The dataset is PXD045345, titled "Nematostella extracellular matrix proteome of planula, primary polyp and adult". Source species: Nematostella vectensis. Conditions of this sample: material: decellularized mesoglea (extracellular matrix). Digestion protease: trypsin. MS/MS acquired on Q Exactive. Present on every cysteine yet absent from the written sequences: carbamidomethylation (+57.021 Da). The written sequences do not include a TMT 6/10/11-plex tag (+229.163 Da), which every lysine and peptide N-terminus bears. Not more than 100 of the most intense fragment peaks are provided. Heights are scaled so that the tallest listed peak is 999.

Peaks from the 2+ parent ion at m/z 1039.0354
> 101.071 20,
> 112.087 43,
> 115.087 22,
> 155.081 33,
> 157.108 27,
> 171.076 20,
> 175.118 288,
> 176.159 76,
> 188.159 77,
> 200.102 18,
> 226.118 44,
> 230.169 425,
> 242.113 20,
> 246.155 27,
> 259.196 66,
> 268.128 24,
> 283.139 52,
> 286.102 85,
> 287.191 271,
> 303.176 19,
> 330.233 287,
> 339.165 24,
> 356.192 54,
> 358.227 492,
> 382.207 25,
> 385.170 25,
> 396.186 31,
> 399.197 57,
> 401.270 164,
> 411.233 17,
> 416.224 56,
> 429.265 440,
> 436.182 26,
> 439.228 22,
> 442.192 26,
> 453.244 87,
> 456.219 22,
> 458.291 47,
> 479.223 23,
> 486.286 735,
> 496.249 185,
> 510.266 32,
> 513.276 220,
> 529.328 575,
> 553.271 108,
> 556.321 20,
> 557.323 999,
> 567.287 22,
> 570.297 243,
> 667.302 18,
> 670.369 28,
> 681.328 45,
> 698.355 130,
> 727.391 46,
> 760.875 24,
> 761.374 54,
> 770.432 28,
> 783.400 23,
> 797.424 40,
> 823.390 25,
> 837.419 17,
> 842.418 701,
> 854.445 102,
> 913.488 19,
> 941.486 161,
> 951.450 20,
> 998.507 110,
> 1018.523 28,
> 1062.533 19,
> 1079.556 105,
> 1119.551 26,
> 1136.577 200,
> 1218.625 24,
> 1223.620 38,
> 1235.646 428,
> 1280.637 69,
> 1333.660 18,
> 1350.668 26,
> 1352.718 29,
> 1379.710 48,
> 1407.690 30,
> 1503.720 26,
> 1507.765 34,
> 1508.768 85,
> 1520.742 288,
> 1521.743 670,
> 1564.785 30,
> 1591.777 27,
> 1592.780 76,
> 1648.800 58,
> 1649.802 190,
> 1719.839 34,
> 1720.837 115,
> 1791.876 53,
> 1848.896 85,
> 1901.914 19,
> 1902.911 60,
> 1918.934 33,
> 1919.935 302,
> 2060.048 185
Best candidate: GAAGAP[Oxidation]GDVGPQGVQGPP[Oxidation]GAR
Estimated probability: 0.90
Other contenders: none found
PTMs: oxidation on P6 and oxidation on P18
Chemical formula: C84[13C]4H142N27[15N]O30
Theoretical neutral mass: 2076.0551 Da
Mass error: +0.5 ppm
Bond coverage: 19 of 20
From protein: Uncharacterized protein (NEMVEDRAFT_v1g205488, A7S1U6)
Position in protein: 576-596
Order not fixed by the main ion series: P11-Q12
Fragment annotation:
101.07 → imm(Q)
112.09 → imm(R-17)
155.08 → GP internal
157.11 → y1-18
171.08 → P[Oxidation]G internal
175.12 → y1
200.10 → AAG internal
226.12 → PQ internal
230.17 → tag ion
242.11 → GAP[Oxidation] internal
246.16 → y2
259.20 → a1
268.13 → GPP[Oxidation] internal
283.14 → GPQ internal
286.10 → P[Oxidation]GD internal
287.19 → b1
303.18 → y3
330.23 → a2
339.17 → PP[Oxidation]GA internal
358.23 → b2
382.21 → VGPQ internal
385.17 → P[Oxidation]GDV internal
396.19 → QGPP[Oxidation] internal
399.20 → y4-17
401.27 → a3
416.22 → y4
429.27 → b3
442.19 → P[Oxidation]GDVG internal
458.29 → a4
486.29 → b4
496.25 → y5-17
510.27 → PQGVQ internal
513.28 → y5
529.33 → a5
553.27 → y6-17
557.32 → b5
567.29 → PQGVQG internal
570.30 → y6
670.37 → b6
681.33 → y7-17
698.36 → y7
727.39 → b7
760.88 → y16^2
797.42 → y8
837.42 → y9-17
842.42 → b8
854.45 → y9
913.49 → a9
941.49 → b9
998.51 → b10
1062.53 → y11-17
1079.56 → y11
1119.55 → y12-17
1136.58 → y12
1218.63 → y13-17
1223.62 → b12
1235.65 → y13
1280.64 → b13
1350.67 → y14
1379.71 → b14
1407.69 → y15
1503.72 → y16-17
1507.77 → b15
1520.74 → y16
1564.79 → b16
1591.78 → y17
1648.80 → y18
1719.84 → y19